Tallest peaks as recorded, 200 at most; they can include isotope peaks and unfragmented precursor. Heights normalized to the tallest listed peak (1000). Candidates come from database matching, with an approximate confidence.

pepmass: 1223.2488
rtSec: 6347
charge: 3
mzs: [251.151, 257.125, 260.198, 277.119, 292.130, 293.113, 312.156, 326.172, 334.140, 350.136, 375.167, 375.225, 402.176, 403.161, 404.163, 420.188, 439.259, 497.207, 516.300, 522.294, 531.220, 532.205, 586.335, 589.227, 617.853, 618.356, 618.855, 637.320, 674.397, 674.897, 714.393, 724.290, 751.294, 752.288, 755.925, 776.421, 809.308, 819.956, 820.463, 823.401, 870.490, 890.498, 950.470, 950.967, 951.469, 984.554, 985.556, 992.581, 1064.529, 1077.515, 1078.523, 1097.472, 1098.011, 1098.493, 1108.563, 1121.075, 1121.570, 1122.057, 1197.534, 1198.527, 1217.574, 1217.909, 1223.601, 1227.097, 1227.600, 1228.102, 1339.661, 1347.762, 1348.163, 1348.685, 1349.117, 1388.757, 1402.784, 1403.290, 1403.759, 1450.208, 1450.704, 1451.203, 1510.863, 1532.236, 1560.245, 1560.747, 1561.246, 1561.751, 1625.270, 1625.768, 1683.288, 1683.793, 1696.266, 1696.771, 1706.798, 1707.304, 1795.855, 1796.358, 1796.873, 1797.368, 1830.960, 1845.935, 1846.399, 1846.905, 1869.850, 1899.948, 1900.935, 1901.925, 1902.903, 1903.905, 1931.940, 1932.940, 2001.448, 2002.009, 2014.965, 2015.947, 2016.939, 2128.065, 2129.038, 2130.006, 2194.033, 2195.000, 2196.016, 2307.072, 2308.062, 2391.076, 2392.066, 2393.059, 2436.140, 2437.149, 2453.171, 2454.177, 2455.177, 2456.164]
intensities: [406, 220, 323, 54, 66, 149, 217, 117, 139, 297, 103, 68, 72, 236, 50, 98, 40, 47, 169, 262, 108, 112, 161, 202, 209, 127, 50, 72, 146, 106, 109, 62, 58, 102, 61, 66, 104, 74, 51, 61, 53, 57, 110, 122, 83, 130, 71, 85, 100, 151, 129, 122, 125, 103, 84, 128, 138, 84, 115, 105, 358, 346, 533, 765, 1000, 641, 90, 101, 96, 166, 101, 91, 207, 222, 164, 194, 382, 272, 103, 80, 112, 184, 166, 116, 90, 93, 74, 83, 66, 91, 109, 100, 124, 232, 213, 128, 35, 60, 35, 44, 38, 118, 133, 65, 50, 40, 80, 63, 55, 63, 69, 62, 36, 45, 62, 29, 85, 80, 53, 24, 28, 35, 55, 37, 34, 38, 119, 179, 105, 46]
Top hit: QQYEGYGFEIPDILDSNTLQTFREWDFDLK, 99%
Modified residues: none
Chemical formula: C168H239N39O54
Error: +2.5 ppm
Cleavages seen: 16 of 29
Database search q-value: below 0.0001
From protein: Translation machinery-associated protein 16 (Tma16, Q9CR02)
Location: 122-151
Species: Mus musculus
Observed mass: 3666.725 Da
Residues whose order the peaks leave open: G5-Y6, G7-F8, E9-I10, P11-D12, S16-F22, R23-E24, L29-K30
Peak assignments: {"260.198": "y2", "375.225": "y3", "522.294": "y4", "637.320": "y5", "823.401": "y6", "1108.563": "y8", "1899.948": "y15", "950.470": "y15 2+", "2014.965": "y16", "2128.065": "y17", "1064.529": "y17 2+", "1121.075": "y18 2+", "2453.171": "y20", "1227.097": "y20 2+", "1348.163": "y22 2+", "1450.208": "y24 2+", "1560.245": "y26 2+", "257.125": "b2", "420.188": "b3", "1795.855": "y14-NH3", "2436.140": "y20-NH3", "1339.661": "y22-NH3 2+", "402.176": "b3-H2O", "403.161": "b3-NH3", "531.220": "b4-H2O", "532.205": "b4-NH3", "589.227": "b5-NH3", "751.294": "b6-H2O", "752.288": "b6-NH3", "809.308": "b7-NH3", "1197.534": "b10-H2O", "1696.266": "b28-NH3 2+", "1217.574": "p-NH3 3+", "277.119": "FE internal", "292.130": "QY internal", "293.113": "YE internal", "326.172": "IPD internal", "334.140": "GFE internal", "350.136": "YEG internal", "439.259": "IPDI internal", "497.207": "YGFE internal", "404.163": "b3-NH3 iso1", "950.967": "y15 2+ iso1", "951.469": "y15 2+ iso2", "1121.570": "y18 2+ iso1", "1198.527": "b10-H2O iso1", "1217.909": "p-NH3 3+ iso1", "1227.600": "y20 2+ iso1", "1228.102": "y20 2+ iso2", "1450.704": "y24 2+ iso1", "1451.203": "y24 2+ iso2", "1560.747": "y26 2+ iso1", "1561.246": "y26 2+ iso2", "1561.751": "y26 2+ iso3", "1696.771": "b28-NH3 2+ iso1", "1796.873": "y14-NH3 iso1", "2437.149": "y20-NH3 iso1", "2454.177": "y20 iso1", "2455.177": "y20 iso2", "2456.164": "y20 iso3"}

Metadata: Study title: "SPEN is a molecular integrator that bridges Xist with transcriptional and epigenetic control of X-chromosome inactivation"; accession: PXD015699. The sample analysed here came from Mus musculus. Recorded for this sample: material: nuclear extract; extract: GFP-trap immunoprecipitate. Enzyme: trypsin. The measurements used Q Exactive HF-X as the mass spectrometer and HCD for fragmentation.